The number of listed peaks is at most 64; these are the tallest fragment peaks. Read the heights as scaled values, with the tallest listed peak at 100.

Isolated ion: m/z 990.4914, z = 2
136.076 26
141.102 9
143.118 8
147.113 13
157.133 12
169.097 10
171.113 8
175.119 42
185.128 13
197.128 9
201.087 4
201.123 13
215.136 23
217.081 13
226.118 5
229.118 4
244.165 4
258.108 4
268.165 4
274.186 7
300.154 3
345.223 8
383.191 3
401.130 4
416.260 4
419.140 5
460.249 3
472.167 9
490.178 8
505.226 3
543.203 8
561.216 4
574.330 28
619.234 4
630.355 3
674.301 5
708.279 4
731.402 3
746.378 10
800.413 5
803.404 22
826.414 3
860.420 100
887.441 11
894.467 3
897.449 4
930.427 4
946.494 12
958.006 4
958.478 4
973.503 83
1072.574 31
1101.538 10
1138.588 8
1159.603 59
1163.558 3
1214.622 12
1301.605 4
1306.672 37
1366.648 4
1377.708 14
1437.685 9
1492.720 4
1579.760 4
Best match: AISDSEAFSVIGGGDSAAAVR (confident)
Elemental formula: C83H134N24O32 | Intensity explained: 66% | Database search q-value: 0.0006 | Stretches of unproven order: A1-I2, S3-E6, G14-D15, S16-A17
Assignments: {"internal IG-28": 143.118, "a_2": 157.133, "internal IG": 171.113, "y_1": 175.119, "b_2": 185.128, "internal EA": 201.087, "internal IS": 201.123, "internal SE": 217.081, "a_3": 244.165, "y_2": 274.186, "y_3": 345.223, "y_4": 416.260, "internal SDSE": 419.140, "y_6": 574.330, "b_7": 674.301, "y_8": 746.378, "y_9": 803.404, "y_10": 860.420, "y_11": 973.503, "y_12": 1072.574, "y_13": 1159.603, "y_14": 1306.672, "y_15": 1377.708}

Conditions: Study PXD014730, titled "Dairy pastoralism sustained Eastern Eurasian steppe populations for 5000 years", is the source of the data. Sample conditions: organism: Homo sapiens (ancient); material: dental calculus; extract: demineralized, SP3 protein extraction. Cleavage enzyme: trypsin. Note that the instrument was Q Exactive.